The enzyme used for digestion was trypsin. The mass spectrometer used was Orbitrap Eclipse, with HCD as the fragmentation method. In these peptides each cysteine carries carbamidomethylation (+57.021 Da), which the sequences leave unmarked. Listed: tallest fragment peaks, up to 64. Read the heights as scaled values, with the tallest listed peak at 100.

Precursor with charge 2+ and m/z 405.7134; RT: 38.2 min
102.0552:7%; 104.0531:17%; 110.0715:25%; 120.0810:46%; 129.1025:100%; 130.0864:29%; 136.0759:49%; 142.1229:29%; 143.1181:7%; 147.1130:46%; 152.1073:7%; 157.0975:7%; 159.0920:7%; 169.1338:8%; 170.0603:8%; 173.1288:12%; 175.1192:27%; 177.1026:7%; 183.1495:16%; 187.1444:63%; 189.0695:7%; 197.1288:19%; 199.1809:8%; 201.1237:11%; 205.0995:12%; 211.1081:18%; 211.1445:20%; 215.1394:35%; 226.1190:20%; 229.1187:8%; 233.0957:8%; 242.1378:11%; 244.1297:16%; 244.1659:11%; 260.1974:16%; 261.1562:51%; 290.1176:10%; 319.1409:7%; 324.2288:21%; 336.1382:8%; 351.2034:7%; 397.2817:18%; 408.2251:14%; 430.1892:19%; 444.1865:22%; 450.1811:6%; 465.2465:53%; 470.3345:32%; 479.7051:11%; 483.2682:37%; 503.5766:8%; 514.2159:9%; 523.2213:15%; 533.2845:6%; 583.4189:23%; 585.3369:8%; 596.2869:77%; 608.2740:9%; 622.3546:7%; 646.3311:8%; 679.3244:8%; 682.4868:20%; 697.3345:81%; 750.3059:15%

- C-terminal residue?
  The residue is lysine (K).

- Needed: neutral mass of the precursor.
  809.412 Da, obtained as 2 × (m/z − 1.00728).

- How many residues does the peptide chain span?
  A total of 7 residues.

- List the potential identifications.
  ITMGFNK (99%)

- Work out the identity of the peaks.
  147.1130 (y1), 261.1562 (y2), 408.2251 (y3), 465.2465 (y4), 596.2869 (y5), 697.3345 (y6), 215.1394 (b2), 129.1025 (y1-H2O), 130.0864 (y1-NH3), 244.1297 (y2-NH3), 679.3244 (y6-H2O), 197.1288 (b2-H2O), 187.1444 (a2), 177.1026 (int. GF-CO), 189.0695 (int. MG), 205.0995 (int. GF), 233.0957 (int. TM), 290.1176 (int. TMG), 319.1409 (int. GFN), 336.1382 (int. MGF), 450.1811 (int. MGFN), 104.0531 (imm(M)), 120.0810 (imm(F))

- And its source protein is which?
  Very-long-chain 3-oxoacyl-CoA reductase (Hsd17b12, G3HWX8), residues 293 to 299.

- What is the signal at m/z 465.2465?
  Peak at m/z 465.2465, assigned y4: the last 4 residues (GFNK), charge 1+.